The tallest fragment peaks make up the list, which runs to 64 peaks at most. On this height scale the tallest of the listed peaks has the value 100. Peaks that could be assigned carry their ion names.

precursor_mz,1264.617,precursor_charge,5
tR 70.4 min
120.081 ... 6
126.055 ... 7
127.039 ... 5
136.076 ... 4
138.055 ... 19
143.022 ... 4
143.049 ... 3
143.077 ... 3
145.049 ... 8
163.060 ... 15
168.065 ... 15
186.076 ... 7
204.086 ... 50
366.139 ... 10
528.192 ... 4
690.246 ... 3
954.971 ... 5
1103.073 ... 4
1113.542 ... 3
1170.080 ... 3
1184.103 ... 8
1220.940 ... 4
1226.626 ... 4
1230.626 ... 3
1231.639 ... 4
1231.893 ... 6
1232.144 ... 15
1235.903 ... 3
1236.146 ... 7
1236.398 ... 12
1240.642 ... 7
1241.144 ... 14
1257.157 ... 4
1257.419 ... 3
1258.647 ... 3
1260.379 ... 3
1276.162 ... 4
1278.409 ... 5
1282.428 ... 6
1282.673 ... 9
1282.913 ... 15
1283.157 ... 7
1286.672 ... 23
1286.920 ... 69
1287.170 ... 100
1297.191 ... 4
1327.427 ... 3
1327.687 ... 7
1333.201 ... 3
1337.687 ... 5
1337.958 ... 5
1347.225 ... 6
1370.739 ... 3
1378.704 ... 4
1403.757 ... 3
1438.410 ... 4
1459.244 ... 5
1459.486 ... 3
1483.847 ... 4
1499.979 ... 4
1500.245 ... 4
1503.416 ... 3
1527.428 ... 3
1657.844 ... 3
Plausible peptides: no peptide assigned
Measured neutral mass: 6318.049 Da

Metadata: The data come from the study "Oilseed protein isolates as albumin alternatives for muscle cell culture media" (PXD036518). The proteins had been digested by trypsin. Recorded with HCD fragmentation (instrument: Orbitrap Exploris 480).